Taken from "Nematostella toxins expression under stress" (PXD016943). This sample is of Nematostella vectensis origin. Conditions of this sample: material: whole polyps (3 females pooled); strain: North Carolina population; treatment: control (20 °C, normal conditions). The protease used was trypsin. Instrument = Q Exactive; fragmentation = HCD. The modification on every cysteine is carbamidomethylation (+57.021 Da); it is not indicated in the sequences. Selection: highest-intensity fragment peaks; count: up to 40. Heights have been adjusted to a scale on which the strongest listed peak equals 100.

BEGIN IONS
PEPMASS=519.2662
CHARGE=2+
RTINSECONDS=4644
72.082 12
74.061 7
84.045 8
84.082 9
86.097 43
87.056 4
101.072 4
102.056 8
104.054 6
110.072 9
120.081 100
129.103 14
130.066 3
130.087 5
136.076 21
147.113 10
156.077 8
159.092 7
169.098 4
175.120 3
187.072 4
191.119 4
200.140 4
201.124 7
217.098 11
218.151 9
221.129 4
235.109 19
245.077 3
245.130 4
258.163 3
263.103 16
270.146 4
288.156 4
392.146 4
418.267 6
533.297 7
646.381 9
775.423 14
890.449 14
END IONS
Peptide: FDELDSIAK
Probability: 99%
Modifications: none
Molecular formula: C46H72N10O17
Calculated mass: 1036.5077 Da
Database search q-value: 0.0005
From protein: vesicle-fusing ATPase (NEMVEDRAFT_v1g190325, A7SJ61)
Position in protein: 571-579
Species: Nematostella vectensis
Precursor neutral mass: 1036.518 Da
Order taken from the database: S6-I7
Interpreted peaks:
- y1, 147.113
- y2, 218.151
- y4, 418.267
- y5, 533.297
- y6, 646.381
- y7, 775.423
- y8, 890.449
- b2, 263.103
- b3, 392.146
- y1-H2O, 129.103
- y1-NH3, 130.087
- y2-H2O, 200.140
- y2-NH3, 201.124
- a2, 235.109
- DE internal, 245.077
- immonium E-H2O, 84.045
- immonium K-NH3, 84.082
- immonium L/I, 86.097
- immonium E, 102.056
- immonium F, 120.081